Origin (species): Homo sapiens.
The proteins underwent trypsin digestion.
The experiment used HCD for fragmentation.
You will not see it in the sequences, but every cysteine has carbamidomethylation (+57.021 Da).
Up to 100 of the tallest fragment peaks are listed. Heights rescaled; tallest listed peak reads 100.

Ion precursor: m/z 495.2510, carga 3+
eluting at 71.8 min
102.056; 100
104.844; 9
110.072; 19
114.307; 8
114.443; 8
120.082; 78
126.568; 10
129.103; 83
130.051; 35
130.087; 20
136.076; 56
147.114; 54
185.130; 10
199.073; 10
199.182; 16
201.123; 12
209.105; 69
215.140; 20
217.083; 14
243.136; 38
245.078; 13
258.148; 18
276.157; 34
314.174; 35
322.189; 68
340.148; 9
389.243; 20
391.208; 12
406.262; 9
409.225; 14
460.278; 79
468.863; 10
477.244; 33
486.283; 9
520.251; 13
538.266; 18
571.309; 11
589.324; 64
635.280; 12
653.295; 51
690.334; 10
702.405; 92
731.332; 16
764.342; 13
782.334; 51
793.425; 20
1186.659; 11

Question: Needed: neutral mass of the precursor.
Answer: Result 1482.731 Da; calc: (m/z − 1.00728) × 3.

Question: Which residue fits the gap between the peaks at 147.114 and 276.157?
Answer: For a gap of 129.043, the match is glutamate (E), with residue mass 129.043.

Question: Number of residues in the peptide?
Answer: 13 amino acid residues.

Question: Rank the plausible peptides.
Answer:
#1 AHLSEN[Deamidated]ELEALEK: 0.99

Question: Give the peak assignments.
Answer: imm(E) = 102.056, imm(H) = 110.072, y1-H2O = 129.103, y1-NH3 = 130.087, y1 = 147.114, internal AL = 185.130, internal SE-H2O = 199.073, internal LS = 201.123, b2 = 209.105, internal EL-CO = 215.140, internal SE = 217.083, internal EL = 243.136, internal EN[Deamidated] = 245.078, y2-H2O = 258.148, y2 = 276.157, internal LEA = 314.174, b3 = 322.189, y3 = 389.243, b4-H2O = 391.208, b4 = 409.225, y4 = 460.278, b5-H2O = 520.251, b5 = 538.266, y5-H2O = 571.309, y5 = 589.324, b6-H2O = 635.280, b6 = 653.295, y6 = 702.405, b7 = 782.334

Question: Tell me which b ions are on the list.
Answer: b2, b3, b4, b5, b6 and b7.

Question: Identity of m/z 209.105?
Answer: The peak at m/z 209.105 is assigned to b2, which represents the first 2 residues (AH), charge 1+.

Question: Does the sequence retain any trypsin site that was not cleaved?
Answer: Missed sites: 0.